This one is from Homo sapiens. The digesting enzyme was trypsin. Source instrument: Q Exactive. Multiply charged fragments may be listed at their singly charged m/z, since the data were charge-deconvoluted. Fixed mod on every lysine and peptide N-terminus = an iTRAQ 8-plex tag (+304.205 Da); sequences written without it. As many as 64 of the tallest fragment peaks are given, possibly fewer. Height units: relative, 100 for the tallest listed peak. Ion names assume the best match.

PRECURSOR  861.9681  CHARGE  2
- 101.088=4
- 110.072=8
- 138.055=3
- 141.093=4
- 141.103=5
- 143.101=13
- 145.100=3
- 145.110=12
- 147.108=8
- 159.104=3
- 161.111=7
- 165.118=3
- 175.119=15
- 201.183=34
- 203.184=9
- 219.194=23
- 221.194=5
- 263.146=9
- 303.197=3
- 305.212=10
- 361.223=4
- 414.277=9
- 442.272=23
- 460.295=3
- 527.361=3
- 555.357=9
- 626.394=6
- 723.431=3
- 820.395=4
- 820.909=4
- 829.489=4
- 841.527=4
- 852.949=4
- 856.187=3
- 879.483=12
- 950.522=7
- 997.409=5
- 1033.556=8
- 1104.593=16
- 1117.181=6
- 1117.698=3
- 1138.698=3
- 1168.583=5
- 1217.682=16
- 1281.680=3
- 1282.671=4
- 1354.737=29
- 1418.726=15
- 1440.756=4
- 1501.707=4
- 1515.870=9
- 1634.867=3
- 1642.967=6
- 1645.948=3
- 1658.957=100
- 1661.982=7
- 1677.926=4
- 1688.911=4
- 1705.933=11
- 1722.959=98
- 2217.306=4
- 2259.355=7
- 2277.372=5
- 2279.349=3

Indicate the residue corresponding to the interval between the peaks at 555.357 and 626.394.
The step is 71.037; alanine (A) has residue mass 71.037 and matches it.

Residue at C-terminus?
Arginine [R].

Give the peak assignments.
y1 +R at 175.119 | y3 +VS at 361.223 | y4 +V at 460.295 | y8 at 879.483 | y9 +A at 950.522 | y11 +AM(+15.99) at 1168.583 | y12 +L at 1281.680 | b1 +H at 442.272 | b2 +L at 555.357 | b3 +A at 626.394 | y10-CH4SO at 1033.556 | y11-CH4SO at 1104.593 | y12-CH4SO at 1217.682 | a1 at 414.277 | a2 at 527.361 | precursor at 1722.959 | immonium H at 110.072 | whole tag at 305.212 | y12 13C at 1282.671

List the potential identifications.
HLAM(+15.99)APNHAVVSR
Est. probability: 99%

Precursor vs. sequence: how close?
The calculated m/z equals 861.9724; accordingly, the error equals -5.0 ppm.

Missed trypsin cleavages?
Zero.